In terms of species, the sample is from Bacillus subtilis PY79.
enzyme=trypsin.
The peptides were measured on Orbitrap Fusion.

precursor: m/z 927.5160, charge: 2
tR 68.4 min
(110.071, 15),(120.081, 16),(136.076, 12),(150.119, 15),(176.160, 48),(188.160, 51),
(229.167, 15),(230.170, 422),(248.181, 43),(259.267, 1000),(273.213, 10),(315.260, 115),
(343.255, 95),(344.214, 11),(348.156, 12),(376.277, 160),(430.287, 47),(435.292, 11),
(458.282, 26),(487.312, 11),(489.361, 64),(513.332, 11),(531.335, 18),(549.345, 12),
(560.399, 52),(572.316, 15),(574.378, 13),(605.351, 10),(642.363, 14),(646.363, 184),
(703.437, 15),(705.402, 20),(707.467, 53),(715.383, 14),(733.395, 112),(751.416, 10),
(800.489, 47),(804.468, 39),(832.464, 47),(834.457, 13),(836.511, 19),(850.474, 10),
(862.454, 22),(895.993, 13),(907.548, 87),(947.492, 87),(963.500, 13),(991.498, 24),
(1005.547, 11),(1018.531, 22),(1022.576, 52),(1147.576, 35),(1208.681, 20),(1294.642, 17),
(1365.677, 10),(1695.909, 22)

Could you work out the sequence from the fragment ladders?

Precursor at m/z 927.5160 and 2+, hence neutral mass 1853.017 Da.

y ions read from the C-terminal end; the starting point is water plus a proton (19.018):
y1 376.277: +357.259 = K(+229.16)
y2 489.361: +113.084 = L/I
y3 560.399: +71.038 = A
y4 707.467: +147.068 = F
y5 836.511: +129.044 = E
y6 907.548: +71.037 = A
y7 1022.576: +115.028 = tentatively D
y9 1208.681: +186.105 = a gap, perhaps S + V
MH+ - last y ion: 645.34 = an unresolved gap

b ions in order from the N-terminus, measured from a proton (1.007):
b1 343.255: +342.248 = L/I with the terminal +229.16
b2 430.287: +87.032 = S
b3 531.335: +101.048 = T
b4 646.363: +115.028 = D
b5 733.395: +87.032 = S
b6 832.464: +99.069 = V
b7 947.492: +115.028 = tentatively D
b8 1018.531: +71.039 = A
b9 1147.576: +129.045 = E
b10 1294.642: +147.066 = F
b11 1365.677: +71.035 = A
MH+ minus water minus the last b ion: 470.34 = a gap, perhaps K(+229.16) + L/I

Sequence with mass gaps: [TMT6plex]-LSTDSV<115.028>AEFALK[TMT6plex]. Read L as L or I.

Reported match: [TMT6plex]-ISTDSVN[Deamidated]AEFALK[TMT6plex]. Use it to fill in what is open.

The gap of 115.028 is N[Deamidated], calculated 115.027.
Its calculated mass is 1853.019 Da, and the precursor gives 1853.017.

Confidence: confident
Explained peaks: 120.081 immonium F, 230.170 whole tag, 315.260 a(1), 343.255 b(1), 348.156 int(AEF), 376.277 y(1), 430.287 b(2), 489.361 y(2), 531.335 b(3), 560.399 y(3), 646.363 b(4), 705.402 a(5), 707.467 y(4), 715.383 b(5)-H2O, 733.395 b(5), 804.468 a(6), 832.464 b(6), 836.511 y(5), 907.548 y(6), 947.492 b(7), 1005.547 y(7)-NH3, 1018.531 b(8), 1022.576 y(7), 1147.576 b(9), 1208.681 y(9), 1294.642 b(10), 1365.677 b(11)